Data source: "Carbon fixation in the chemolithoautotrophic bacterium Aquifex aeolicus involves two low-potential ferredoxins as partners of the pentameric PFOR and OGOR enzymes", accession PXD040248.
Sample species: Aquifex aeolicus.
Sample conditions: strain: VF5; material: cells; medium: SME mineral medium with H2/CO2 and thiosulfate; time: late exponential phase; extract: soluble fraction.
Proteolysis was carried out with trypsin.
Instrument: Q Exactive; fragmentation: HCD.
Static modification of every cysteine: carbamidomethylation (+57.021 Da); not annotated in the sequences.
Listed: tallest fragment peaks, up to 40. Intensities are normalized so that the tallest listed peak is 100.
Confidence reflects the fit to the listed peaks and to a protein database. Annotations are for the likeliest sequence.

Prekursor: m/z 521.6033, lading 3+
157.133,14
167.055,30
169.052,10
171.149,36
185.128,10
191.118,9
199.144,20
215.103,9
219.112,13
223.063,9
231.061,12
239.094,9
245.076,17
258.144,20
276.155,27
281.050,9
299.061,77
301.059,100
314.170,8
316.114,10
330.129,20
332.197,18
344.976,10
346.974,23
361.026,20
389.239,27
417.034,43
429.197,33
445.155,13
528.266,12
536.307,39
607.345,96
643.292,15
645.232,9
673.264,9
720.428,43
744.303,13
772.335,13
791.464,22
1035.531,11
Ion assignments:
276.155 y2
389.239 y3
536.307 y4
607.345 y5
720.428 y6
791.464 y7
1035.531 y9
199.144 b2
314.170 b3
429.197 b4
528.266 b5
643.292 b6
772.335 b7
258.144 y2-H2O
171.149 a2
157.133 internal AI-CO
185.128 internal AI
191.118 internal AF-CO
215.103 internal VD
219.112 internal AF
231.061 internal DD
245.076 internal DE
316.114 internal DEA
330.129 internal VDD
332.197 internal IAF
445.155 internal DDVD
Proposed sequence: VVDDVDEAIAFIEK 0.99
Mods: none
Precursor error: +0.3 ppm
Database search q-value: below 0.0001
Protein match: Gamma-glutamyl phosphate reductase (proA, O67166)
Protein positions: 328-341
Observed mass: 1561.788 Da